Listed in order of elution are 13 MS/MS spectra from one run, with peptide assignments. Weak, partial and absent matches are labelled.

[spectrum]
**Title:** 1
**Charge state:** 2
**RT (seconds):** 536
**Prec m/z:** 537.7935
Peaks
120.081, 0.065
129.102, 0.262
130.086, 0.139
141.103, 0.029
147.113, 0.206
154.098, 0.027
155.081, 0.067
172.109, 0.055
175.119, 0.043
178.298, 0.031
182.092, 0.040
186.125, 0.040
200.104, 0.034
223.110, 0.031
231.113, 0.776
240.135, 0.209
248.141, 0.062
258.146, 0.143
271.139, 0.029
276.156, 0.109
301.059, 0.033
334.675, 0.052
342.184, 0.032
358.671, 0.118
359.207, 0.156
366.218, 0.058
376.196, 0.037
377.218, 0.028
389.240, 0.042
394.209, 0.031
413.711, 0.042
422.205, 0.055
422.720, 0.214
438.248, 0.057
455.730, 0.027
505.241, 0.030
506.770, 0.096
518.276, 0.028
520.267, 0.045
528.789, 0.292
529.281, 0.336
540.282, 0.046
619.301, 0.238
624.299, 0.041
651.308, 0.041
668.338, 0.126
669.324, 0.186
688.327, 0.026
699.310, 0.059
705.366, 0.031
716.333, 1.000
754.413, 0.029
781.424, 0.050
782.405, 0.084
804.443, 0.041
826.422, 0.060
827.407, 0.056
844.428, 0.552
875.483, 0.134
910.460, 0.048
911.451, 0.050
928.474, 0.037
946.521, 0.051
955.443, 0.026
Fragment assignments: 147.113 -> y1 +K, 276.156 -> y2 +E, 389.240 -> y3 +I, 518.276 -> y4 +E, 804.443 -> y6 +K[+57.0215]T, 875.483 -> y7 +A, 438.248 -> y7^2+, 946.521 -> y8 +A, 200.104 -> b2 +QA, 271.139 -> b3 +A, 928.474 -> b8, 129.102 -> y1-H2O, 130.086 -> y1-NH3, 258.146 -> y2-H2O, 394.209 -> y6-NH3^2+, 182.092 -> b2-H2O, 540.282 -> b5-NH3, 668.338 -> b6-H2O, 669.324 -> b6-NH3, 334.675 -> b6-H2O^2+, 781.424 -> b7-H2O, 782.405 -> b7-NH3, 910.460 -> b8-H2O, 911.451 -> b8-NH3, 455.730 -> b8-H2O^2+, 172.109 -> a2, 528.789 -> precursor-H2O^2+, 529.281 -> precursor-NH3^2+
Peptide call: QAAK[+57.0215]TEIEK - medium, 75%; something else - very low, 25%
Measured neutral mass: 1073.572 Da

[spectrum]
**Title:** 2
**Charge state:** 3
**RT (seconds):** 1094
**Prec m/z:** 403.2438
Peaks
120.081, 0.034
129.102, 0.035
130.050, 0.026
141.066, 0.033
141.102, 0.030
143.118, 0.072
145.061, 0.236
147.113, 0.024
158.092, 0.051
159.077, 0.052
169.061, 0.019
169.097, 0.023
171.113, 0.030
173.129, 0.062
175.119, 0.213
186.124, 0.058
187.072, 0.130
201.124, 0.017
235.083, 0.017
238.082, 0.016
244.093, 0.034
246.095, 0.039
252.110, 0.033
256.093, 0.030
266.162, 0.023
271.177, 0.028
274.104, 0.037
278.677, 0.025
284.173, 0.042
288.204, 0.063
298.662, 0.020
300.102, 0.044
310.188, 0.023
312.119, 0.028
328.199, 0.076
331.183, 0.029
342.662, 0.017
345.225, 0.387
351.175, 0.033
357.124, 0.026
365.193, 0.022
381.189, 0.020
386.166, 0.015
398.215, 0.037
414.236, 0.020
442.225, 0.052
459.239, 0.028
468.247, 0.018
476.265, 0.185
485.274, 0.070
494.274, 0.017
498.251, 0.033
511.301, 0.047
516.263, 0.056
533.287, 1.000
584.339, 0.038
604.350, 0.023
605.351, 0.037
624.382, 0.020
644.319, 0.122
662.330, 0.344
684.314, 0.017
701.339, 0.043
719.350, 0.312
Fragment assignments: 147.113 -> y1 +K, 284.173 -> y2 +H, 398.215 -> y3 +N, 511.301 -> y4 +L, 624.382 -> y5 +L, 171.113 -> b2 +AV, 485.274 -> b4 +K[+57.0215]E, 584.339 -> b5 +V, 129.102 -> y1-H2O, 266.162 -> y2-H2O, 381.189 -> y3-NH3, 494.274 -> y4-NH3, 468.247 -> b4-NH3, 143.118 -> a2
Peptide call: AVK[+57.0215]EVLLNHK - very low, 35%; something else - medium, 65%
Measured neutral mass: 1206.710 Da

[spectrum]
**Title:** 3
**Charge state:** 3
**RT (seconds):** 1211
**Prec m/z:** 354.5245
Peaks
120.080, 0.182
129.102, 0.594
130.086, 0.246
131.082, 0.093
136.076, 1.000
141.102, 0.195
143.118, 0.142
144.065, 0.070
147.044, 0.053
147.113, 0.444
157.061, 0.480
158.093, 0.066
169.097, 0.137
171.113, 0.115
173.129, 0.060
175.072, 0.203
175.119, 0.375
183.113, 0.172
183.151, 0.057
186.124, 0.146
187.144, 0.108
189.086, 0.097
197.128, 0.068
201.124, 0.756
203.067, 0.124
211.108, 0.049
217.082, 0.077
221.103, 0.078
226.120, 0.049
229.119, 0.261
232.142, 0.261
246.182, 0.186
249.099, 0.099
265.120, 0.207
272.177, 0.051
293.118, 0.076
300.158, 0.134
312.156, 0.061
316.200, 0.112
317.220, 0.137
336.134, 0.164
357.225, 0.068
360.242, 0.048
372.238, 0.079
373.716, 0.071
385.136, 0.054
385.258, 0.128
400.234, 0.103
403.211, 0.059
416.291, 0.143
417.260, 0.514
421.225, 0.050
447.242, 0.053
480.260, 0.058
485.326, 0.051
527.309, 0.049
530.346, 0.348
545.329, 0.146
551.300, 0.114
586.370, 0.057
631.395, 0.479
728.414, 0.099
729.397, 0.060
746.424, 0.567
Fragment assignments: 175.119 -> y1 +R, 232.142 -> y2 +G, 417.260 -> y3 +K[+57.0215], 530.346 -> y4 +L, 631.395 -> y5 +T, 316.200 -> y5^2+, 746.424 -> y6 +D, 373.716 -> y6^2+, 203.067 -> b2 +SD, 158.093 -> y1-NH3, 400.234 -> y3-NH3, 728.414 -> y6-H2O, 729.397 -> y6-NH3, 175.072 -> a2
Peptide call: SDLDTLK[+57.0215]GR - medium, 75%; something else - very low, 25%
Measured neutral mass: 1060.552 Da

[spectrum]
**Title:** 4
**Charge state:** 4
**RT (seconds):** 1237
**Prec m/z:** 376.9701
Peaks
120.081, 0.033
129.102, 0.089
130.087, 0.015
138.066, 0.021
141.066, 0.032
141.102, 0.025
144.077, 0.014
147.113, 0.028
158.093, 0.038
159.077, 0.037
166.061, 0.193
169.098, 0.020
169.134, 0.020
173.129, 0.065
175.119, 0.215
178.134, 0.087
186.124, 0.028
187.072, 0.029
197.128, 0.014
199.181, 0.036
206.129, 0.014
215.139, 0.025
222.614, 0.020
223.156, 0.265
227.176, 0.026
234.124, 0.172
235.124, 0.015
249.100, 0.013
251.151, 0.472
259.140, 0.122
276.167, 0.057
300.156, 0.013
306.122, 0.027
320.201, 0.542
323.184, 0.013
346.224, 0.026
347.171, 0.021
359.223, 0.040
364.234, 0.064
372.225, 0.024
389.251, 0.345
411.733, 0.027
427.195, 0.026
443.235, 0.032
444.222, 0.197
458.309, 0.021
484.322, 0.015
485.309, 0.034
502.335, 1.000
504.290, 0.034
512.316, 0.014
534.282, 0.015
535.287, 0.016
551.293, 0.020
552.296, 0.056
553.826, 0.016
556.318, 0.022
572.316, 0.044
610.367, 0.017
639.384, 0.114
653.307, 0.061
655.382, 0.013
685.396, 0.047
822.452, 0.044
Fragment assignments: 175.119 -> y1 +R, 347.171 -> y3 +GD, 444.222 -> y4 +P, 222.614 -> y4^2+, 572.316 -> y5 +K, 685.396 -> y6 +L, 822.452 -> y7 +H, 411.733 -> y7^2+, 504.290 -> y8^2+ +K[+57.0215], 553.826 -> y9^2+ +V, 610.367 -> y10^2+ +L, 158.093 -> y1-NH3, 427.195 -> y4-NH3, 129.102 -> a2
Peptide call: VGELVK[+57.0215]HLKPGDR - fairly high, 90%
PTMs: carbamidomethylation on K6
Formula: C66H113N21O19
Protein match: Sorbitol dehydrogenase (Sord, Q64442)
Organism: Mus musculus
Measured neutral mass: 1503.851 Da

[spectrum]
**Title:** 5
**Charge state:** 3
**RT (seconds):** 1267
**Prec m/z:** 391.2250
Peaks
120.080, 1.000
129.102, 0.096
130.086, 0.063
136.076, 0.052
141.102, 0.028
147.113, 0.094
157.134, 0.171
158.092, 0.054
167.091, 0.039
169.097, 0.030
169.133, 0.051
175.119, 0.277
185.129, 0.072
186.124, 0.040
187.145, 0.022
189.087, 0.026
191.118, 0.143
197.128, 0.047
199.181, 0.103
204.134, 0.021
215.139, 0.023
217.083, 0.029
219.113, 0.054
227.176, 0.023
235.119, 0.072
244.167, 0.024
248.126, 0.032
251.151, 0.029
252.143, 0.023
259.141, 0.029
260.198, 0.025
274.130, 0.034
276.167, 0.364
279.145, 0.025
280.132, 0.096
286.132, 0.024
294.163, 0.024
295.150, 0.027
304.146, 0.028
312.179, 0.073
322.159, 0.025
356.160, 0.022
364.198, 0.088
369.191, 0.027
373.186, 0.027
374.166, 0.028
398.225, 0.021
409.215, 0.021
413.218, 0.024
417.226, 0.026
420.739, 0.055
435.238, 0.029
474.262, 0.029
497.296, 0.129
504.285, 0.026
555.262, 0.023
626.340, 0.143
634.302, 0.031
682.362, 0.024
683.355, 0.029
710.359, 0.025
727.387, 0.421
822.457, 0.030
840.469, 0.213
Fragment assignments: 175.119 -> y1 +R, 312.179 -> y2 +H, 497.296 -> y3 +K[+57.0215], 626.340 -> y4 +E, 727.387 -> y5 +T, 364.198 -> y5^2+, 840.469 -> y6 +L, 420.739 -> y6^2+, 219.113 -> b2 +FA, 158.092 -> y1-NH3, 295.150 -> y2-NH3, 710.359 -> y5-NH3, 822.457 -> y6-H2O, 504.285 -> y8-NH3^2+, 191.118 -> a2, 157.134 -> internal AI-CO, 185.129 -> internal AI, 187.145 -> internal LT-CO, 197.128 -> internal LT-H2O, 199.181 -> internal IL-CO, 215.139 -> internal LT, 227.176 -> internal IL, 120.080 -> immonium F
Peptide call: FAILTEK[+57.0215]HR - medium, 75%; something else - very low, 25%
Measured neutral mass: 1170.653 Da

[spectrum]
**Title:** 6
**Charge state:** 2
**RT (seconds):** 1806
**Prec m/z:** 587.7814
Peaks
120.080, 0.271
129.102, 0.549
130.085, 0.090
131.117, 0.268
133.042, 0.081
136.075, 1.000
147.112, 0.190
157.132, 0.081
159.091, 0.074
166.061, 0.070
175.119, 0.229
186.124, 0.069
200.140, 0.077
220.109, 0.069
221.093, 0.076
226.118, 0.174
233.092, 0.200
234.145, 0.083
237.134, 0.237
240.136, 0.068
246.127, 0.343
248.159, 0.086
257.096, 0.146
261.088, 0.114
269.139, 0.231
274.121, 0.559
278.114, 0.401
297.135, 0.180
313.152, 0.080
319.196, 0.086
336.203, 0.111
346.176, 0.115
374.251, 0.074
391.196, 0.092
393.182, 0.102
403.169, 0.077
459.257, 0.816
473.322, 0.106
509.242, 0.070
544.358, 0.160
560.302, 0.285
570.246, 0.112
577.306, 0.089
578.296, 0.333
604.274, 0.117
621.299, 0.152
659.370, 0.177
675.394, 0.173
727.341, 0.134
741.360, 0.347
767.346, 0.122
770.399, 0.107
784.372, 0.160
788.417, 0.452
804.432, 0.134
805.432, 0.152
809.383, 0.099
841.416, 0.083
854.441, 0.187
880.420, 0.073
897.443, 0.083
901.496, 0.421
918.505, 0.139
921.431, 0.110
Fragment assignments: 147.112 -> y1 +K, 393.182 -> y3 +DM, 621.299 -> y5 +GK[+43.0058], 784.372 -> y6 +Y, 897.443 -> y7 +L, 278.114 -> b2 +YN, 391.196 -> b3 +L, 129.102 -> y1-H2O, 130.085 -> y1-NH3, 604.274 -> y5-NH3, 880.420 -> y7-NH3, 261.088 -> b2-NH3, 136.075 -> immonium Y
Peptide call: YNLYGK[+43.0058]DMK - fairly high, 90%
PTMs: carbamylation on K6
Formula: C52H79N13O16S
Protein match: Glutathione S-transferase A3 (Gsta3, P30115)
Organism: Mus musculus
Measured neutral mass: 1173.548 Da

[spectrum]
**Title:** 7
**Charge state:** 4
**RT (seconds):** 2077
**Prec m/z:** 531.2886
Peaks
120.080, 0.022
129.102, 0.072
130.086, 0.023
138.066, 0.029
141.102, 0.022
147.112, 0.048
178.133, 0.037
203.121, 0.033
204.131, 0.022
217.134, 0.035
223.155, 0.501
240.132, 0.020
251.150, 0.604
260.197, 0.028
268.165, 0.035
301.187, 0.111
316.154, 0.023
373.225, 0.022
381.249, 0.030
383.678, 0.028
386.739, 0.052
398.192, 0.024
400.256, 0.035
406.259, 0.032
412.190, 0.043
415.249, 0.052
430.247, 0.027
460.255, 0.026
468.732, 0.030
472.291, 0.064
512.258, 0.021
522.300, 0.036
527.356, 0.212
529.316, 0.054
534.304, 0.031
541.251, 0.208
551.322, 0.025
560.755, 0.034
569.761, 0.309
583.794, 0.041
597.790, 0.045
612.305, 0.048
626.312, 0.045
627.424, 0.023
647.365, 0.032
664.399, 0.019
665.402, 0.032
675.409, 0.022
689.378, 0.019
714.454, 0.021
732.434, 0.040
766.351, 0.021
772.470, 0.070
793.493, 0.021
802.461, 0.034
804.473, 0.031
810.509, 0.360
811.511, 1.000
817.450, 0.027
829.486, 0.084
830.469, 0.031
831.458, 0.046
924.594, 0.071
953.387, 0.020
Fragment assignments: 147.112 -> y1 +K, 204.131 -> y2 +G, 301.187 -> y3 +P, 400.256 -> y4 +V, 732.434 -> y6 +FK[+57.0215], 829.486 -> y7 +P, 415.249 -> y7^2+, 766.351 -> b7, 383.678 -> b7^2+, 541.251 -> b10^2+ +LSD, 597.790 -> b11^2+ +I, 129.102 -> y1-H2O, 130.086 -> y1-NH3, 831.458 -> y15-H2O^2+, 120.080 -> immonium F
Peptide call: KAQDEGHLSDIVPFK[+57.0215]VPGK - low, 55%; K[+57.0215]AQDEGHLSDIVPFKVPGK - very low, 15%; something else - very low, 30%
Same sequence; the site is what is uncertain.
Measured neutral mass: 2121.125 Da

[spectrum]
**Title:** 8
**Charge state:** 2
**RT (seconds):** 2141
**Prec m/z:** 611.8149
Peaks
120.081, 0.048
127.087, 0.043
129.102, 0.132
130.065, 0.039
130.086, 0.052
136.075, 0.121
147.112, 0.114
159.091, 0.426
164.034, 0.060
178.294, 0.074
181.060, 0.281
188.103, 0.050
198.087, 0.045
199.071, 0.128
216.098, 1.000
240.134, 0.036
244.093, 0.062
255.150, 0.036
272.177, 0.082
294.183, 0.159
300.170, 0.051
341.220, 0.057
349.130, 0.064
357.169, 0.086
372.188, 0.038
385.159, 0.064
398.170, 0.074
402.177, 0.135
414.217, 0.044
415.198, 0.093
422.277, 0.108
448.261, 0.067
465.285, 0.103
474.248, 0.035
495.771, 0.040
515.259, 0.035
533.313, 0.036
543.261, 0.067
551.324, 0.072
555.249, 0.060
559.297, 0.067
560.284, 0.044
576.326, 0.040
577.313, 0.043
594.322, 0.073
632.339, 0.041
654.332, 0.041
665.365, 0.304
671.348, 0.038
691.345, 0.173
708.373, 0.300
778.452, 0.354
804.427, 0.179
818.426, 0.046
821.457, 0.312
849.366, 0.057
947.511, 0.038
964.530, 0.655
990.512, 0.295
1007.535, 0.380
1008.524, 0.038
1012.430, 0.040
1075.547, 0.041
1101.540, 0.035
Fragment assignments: 147.112 -> y1 +K, 294.183 -> y2 +F, 594.322 -> y4 +DK[+57.0215], 708.373 -> y5 +N, 821.457 -> y6 +L, 1007.535 -> y7 +W, 216.098 -> b2 +SQ, 402.177 -> b3 +W, 515.259 -> b4 +L, 129.102 -> y1-H2O, 130.086 -> y1-NH3, 691.345 -> y5-NH3, 804.427 -> y6-NH3, 990.512 -> y7-NH3, 559.297 -> y8-H2O^2+, 198.087 -> b2-H2O, 199.071 -> b2-NH3, 188.103 -> a2, 272.177 -> internal WL-CO, 300.170 -> internal WL, 414.217 -> internal WLN, 120.081 -> immonium F, 159.091 -> immonium W
Peptide call: SQWLNDK[+57.0215]FK - low, 45%; SQWLND[+57.0215]KFK - very low, 30%; something else - very low, 25%
Same sequence; the site is what is uncertain.
Measured neutral mass: 1221.615 Da

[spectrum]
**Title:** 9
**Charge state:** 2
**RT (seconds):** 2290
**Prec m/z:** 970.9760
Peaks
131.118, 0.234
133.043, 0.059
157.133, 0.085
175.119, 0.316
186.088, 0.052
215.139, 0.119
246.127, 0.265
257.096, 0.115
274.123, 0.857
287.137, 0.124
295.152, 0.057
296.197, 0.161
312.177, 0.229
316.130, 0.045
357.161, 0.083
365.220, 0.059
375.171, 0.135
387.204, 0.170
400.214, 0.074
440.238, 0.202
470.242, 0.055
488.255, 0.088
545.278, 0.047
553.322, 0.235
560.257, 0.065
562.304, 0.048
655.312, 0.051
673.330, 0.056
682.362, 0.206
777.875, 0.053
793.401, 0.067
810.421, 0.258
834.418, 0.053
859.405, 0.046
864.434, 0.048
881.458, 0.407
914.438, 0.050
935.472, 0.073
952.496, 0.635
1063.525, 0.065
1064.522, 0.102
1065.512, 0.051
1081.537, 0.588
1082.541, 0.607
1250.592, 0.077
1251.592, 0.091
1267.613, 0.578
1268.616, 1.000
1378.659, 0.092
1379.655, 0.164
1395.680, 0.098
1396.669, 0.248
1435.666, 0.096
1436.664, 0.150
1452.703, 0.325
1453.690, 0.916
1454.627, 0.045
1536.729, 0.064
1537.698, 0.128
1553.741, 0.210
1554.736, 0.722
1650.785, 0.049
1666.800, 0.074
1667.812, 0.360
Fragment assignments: 175.119 -> y1 +R, 312.177 -> y2 +H, 440.238 -> y3 +Q, 553.322 -> y4 +L, 682.362 -> y5 +E, 810.421 -> y6 +Q, 881.458 -> y7 +A, 952.496 -> y8 +A, 1081.537 -> y9 +E, 1267.613 -> y10 +W, 1395.680 -> y11 +Q, 1452.703 -> y12 +G, 1553.741 -> y13 +T, 1666.800 -> y14 +L, 274.123 -> b2 +LC[+57.0215], 387.204 -> b3 +L, 488.255 -> b4 +T, 545.278 -> b5 +G, 673.330 -> b6 +Q, 859.405 -> b7 +W, 295.152 -> y2-NH3, 793.401 -> y6-NH3, 864.434 -> y7-NH3, 935.472 -> y8-NH3, 1063.525 -> y9-H2O, 1064.522 -> y9-NH3, 1250.592 -> y10-NH3, 1378.659 -> y11-NH3, 1435.666 -> y12-NH3, 1536.729 -> y13-NH3, 470.242 -> b4-H2O, 655.312 -> b6-H2O, 246.127 -> a2, 186.088 -> internal GQ, 215.139 -> internal LT, 287.137 -> internal TGQ, 316.130 -> internal WE, 357.161 -> internal C[+57.0215]LT-H2O, 375.171 -> internal C[+57.0215]LT, 133.043 -> immonium C(cam), 1082.541 -> y9 M+1, 1251.592 -> y10-NH3 M+1, 1268.616 -> y10 M+1, 1379.655 -> y11-NH3 M+1, 1436.664 -> y12-NH3 M+1, 1554.736 -> y13 M+1, 1667.812 -> y14 M+1
Peptide call: LC[+57.0215]LTGQWEAAQELQHR via the M+1 peak - medium, 80%; LC[+57.0215]LTGQ[+0.9840]WEAAQELQHR - very low, 15%
Either deamidation, or the instrument picked a heavier isotope.
Protein match: 4-hydroxy-2-oxoglutarate aldolase, mitochondrial (Hoga1, Q9DCU9)
Organism: Mus musculus
Measured neutral mass: 1939.937 Da (M+1 peak)

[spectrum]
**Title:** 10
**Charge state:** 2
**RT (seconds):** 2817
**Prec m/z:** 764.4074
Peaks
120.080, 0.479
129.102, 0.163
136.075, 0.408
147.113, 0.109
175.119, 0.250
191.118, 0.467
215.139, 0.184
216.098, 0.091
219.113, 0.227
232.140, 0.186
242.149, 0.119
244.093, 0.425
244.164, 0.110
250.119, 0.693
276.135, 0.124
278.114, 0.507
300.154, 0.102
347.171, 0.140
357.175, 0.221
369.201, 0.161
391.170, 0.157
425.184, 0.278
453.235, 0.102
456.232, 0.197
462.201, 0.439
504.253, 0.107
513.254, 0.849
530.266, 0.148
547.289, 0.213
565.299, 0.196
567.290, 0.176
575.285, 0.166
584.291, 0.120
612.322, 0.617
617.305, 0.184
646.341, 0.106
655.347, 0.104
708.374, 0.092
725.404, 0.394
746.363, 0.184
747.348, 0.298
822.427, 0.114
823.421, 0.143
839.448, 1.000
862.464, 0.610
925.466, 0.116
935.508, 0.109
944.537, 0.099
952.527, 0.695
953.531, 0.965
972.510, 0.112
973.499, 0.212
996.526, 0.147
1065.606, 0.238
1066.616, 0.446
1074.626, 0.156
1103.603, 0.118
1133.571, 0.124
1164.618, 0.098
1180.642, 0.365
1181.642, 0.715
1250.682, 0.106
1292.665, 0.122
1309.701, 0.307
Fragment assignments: 175.119 -> y1 +R, 232.140 -> y2 +G, 369.201 -> y3 +H, 456.232 -> y4 +S, 513.254 -> y5 +G, 612.322 -> y6 +V, 725.404 -> y7 +L, 839.448 -> y8 +N, 952.527 -> y9 +L, 1065.606 -> y10 +L, 1180.642 -> y11 +D, 219.113 -> b2 +AF, 347.171 -> b3 +Q, 462.201 -> b4 +D, 575.285 -> b5 +L, 708.374 -> y7-NH3, 822.427 -> y8-NH3, 935.508 -> y9-NH3, 646.341 -> y12-NH3^2+, 191.118 -> a2, 547.289 -> a5, 216.098 -> internal QD-CO, 244.093 -> internal QD, 276.135 -> internal FQ, 357.175 -> internal QDL, 120.080 -> immonium F, 953.531 -> y9 M+1, 1066.616 -> y10 M+1, 1181.642 -> y11 M+1
Peptide call: AFQDLLNLVGSHGR via the M+1 peak - high, 99%
PTMs: none
Formula: C67H107N21O20
Protein match: Solute carrier family 22 (organic cation transporter), member 26 (Slc22a26, Q91WJ2)
Organism: Mus musculus
Measured neutral mass: 1526.800 Da (M+1 peak)

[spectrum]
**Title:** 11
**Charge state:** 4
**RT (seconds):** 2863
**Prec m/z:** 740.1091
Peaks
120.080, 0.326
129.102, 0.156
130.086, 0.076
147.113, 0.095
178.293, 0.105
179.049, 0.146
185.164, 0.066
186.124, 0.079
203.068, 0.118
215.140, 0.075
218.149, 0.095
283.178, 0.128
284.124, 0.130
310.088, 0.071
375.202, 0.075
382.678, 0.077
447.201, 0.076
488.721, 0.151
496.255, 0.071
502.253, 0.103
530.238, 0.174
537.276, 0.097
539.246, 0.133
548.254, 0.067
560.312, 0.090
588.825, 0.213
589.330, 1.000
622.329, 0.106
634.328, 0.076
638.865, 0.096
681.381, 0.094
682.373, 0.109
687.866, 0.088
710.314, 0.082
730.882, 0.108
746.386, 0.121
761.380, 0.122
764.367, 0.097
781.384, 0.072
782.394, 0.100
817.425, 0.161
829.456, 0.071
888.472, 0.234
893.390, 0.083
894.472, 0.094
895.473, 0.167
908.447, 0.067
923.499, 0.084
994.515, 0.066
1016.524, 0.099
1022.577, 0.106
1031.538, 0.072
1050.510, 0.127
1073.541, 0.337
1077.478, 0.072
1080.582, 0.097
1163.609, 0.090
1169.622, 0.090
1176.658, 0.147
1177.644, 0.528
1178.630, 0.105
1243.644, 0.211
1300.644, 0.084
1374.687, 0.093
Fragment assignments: 375.202 -> y3 +EAR, 560.312 -> y4 +K[+57.0215], 746.386 -> y5 +W, 817.425 -> y6 +A, 888.472 -> y7 +A, 1016.524 -> y8 +Q, 1073.541 -> y9 +G, 537.276 -> y9^2+, 1243.644 -> y11 +GL, 622.329 -> y11^2+, 1374.687 -> y12 +M, 761.380 -> y13^2+ +F, 502.253 -> b4, 382.678 -> b6^2+ +FD, 893.390 -> b7 +E, 447.201 -> b7^2+, 548.254 -> b9^2+ +TT, 1169.622 -> y10-NH3, 488.721 -> b8-H2O^2+, 1077.478 -> b9-H2O, 539.246 -> b9-H2O^2+, 710.314 -> b12-NH3^2+, 120.080 -> immonium F
Peptide call: HQHVFDETTLNNFMGLGQAAWK[+57.0215]EAR - fairly high, 90%
PTMs: carbamidomethylation on K22
Formula: C130H193N39O39S
Protein match: Fumarylacetoacetase (Fah, P35505)
Organism: Mus musculus
Measured neutral mass: 2956.407 Da

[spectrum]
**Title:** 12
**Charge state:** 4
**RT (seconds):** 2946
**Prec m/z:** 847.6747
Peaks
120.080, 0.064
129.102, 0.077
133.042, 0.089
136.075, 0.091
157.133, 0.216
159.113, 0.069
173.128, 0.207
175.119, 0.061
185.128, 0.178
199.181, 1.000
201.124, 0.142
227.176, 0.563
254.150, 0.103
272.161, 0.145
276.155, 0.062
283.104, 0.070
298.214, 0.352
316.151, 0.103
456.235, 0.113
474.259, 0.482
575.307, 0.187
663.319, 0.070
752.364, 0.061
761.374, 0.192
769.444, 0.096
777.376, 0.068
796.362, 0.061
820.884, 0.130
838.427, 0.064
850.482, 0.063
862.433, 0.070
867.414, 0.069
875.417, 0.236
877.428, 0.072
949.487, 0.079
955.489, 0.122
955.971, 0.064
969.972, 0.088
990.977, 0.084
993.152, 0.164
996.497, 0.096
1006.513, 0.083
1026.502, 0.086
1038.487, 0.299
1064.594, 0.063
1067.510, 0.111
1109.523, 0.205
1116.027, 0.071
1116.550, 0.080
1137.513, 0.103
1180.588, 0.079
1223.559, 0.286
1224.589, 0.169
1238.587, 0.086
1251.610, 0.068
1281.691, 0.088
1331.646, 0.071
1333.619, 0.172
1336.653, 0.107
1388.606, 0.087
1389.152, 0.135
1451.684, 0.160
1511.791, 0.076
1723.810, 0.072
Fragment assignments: 276.155 -> y2 +EK, 474.259 -> y4 +PT, 575.307 -> y5 +T, 761.374 -> y7 +GE, 875.417 -> y8 +N, 1038.487 -> y9 +Y, 1109.523 -> y10 +A, 1223.559 -> y11 +N, 1336.653 -> y12 +I, 1451.684 -> y13 +D, 1116.550 -> y19^2+, 1238.587 -> y21^2+ +ED, 1331.646 -> y23^2+ +SV, 1389.152 -> y24^2+ +D, 993.152 -> y26^3+ +SI, 227.176 -> b2 +LI, 298.214 -> b3 +A, 1026.502 -> b18^2+, 838.427 -> b22^3+, 129.102 -> y1-H2O, 199.181 -> a2, 157.133 -> internal IA-CO, 173.128 -> internal LS-CO, 185.128 -> internal IA, 201.124 -> internal LS, 254.150 -> internal ALS-H2O, 272.161 -> internal ALS, 316.151 -> internal SID, 136.075 -> immonium Y
Peptide call: LIALSIDSVEDHLAWSK[+58.0055]DINAYNGETPTEK - medium, 65%; something else - very low, 35%
Measured neutral mass: 3386.670 Da

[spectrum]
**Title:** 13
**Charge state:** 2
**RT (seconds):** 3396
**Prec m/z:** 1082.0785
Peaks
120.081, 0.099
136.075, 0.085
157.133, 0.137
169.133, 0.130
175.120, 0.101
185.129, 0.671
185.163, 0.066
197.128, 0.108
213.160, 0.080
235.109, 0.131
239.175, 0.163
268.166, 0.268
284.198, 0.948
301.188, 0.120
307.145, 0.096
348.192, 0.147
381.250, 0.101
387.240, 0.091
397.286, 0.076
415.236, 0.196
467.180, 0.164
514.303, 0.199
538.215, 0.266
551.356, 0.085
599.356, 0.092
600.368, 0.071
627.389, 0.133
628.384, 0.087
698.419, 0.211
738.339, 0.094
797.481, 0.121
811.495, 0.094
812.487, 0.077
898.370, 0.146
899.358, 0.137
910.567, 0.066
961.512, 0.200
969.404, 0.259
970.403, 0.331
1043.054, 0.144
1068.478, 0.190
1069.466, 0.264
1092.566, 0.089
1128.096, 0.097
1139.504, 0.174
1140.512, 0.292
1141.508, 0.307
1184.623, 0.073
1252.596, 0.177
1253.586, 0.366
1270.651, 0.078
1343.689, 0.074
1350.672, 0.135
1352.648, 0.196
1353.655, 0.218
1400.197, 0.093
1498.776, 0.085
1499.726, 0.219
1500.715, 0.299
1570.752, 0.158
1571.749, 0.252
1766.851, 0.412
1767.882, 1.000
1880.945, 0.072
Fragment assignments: 307.145 -> y2 +C[+57.0215]K, 467.180 -> y3 +C[+57.0215], 538.215 -> y4 +A, 738.339 -> y6 +TV, 898.370 -> y7 +C[+57.0215], 969.404 -> y8 +A, 1068.478 -> y9 +V, 1139.504 -> y10 +A, 1252.596 -> y11 +L, 185.129 -> b2 +AL, 284.198 -> b3 +V, 397.286 -> b4 +L, 811.495 -> b8, 910.567 -> b9 +V, 157.133 -> a2, 268.166 -> internal PVA, 381.250 -> internal LPVA, 415.236 -> internal PVAF, 514.303 -> internal PVAFV, 627.389 -> internal PVAFVL, 120.081 -> immonium F, 970.403 -> y8 M+1, 1140.512 -> y10 M+1, 1141.508 -> y10 M+2
Peptide call: ALVLPVAFVLAVAC[+57.0215]TVAC[+57.0215]C[+57.0215]K via the M+1 peak - high, 99%
PTMs: carbamidomethylation on C14, carbamidomethylation on C18 and carbamidomethylation on C19
Formula: C97H164N24O25S3
Protein match: Membrane progesterone receptor epsilon (Paqr9, Q6TCG2)
Organism: Mus musculus
Measured neutral mass: 2162.142 Da (M+1 peak)

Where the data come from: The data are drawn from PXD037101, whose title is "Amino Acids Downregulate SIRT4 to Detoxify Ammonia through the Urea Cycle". The sample was prepared from Mus musculus. Recorded for this sample: material: liver; extract: carbamyl-lysine peptide immunoenrichment. The protease here was trypsin. These are HCD spectra acquired on Orbitrap Fusion Lumos.